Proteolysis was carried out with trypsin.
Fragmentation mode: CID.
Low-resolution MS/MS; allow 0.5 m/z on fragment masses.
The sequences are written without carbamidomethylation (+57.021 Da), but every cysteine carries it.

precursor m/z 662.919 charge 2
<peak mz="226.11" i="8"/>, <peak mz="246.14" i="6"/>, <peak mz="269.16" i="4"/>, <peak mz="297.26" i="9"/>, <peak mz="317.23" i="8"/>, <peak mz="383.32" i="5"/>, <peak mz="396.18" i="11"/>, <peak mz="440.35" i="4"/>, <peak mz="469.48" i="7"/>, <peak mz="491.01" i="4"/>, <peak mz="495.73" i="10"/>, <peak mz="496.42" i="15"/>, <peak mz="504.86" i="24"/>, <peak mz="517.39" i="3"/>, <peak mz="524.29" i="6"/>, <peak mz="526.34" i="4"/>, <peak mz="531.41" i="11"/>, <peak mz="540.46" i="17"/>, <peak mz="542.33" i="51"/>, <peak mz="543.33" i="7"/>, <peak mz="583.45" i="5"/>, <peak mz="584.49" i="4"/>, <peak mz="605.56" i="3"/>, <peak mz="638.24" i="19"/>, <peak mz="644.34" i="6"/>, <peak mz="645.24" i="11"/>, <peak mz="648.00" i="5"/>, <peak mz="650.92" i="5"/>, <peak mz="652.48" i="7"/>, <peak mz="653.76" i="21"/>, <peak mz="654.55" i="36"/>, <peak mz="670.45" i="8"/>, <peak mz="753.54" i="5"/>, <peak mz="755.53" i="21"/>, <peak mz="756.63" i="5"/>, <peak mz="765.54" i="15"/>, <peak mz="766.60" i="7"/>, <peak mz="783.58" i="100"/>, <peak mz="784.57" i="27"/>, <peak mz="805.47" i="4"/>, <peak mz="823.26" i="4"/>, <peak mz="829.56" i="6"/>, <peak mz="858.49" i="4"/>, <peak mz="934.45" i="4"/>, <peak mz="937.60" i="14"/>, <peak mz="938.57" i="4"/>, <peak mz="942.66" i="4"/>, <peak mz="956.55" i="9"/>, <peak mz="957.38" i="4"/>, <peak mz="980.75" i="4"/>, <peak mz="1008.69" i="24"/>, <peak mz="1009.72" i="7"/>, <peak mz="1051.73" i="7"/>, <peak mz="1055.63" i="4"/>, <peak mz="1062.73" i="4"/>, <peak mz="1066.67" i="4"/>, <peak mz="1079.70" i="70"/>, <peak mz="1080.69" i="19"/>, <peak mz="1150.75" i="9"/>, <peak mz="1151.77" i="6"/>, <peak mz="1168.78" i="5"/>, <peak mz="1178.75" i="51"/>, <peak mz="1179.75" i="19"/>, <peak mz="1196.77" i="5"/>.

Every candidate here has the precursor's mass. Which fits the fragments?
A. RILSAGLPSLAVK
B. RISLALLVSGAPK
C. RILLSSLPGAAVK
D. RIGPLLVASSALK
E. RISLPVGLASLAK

RILLSSLPGAAVK, labeled C.

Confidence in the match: very high, 99%
Annotation:
  783.58 b7
  1079.70 b11
  1178.75 b12
  542.33 y6
  784.57 b7+i
  504.86 b10²⁺
  1008.69 b10
  653.76 prec-H2O²⁺
  755.53 a7
  1080.69 b11+i
  1179.75 b12+i
  540.46 b11²⁺
  765.54 b7-H2O
  496.42 b4
  937.60 b9
  1150.75 y12-H2O or a12
  670.45 b6
  317.23 y3
  543.33 y6+i
  1009.72 b10+i
  652.48 b6-H2O
  1051.73 a11
  829.56 y9
  246.14 y2
  383.32 b3
  1168.78 y12
  583.45 b5
  1062.73 b11-NH3
  1055.63 y11
  938.57 b9+i
  942.66 y10
  980.75 a10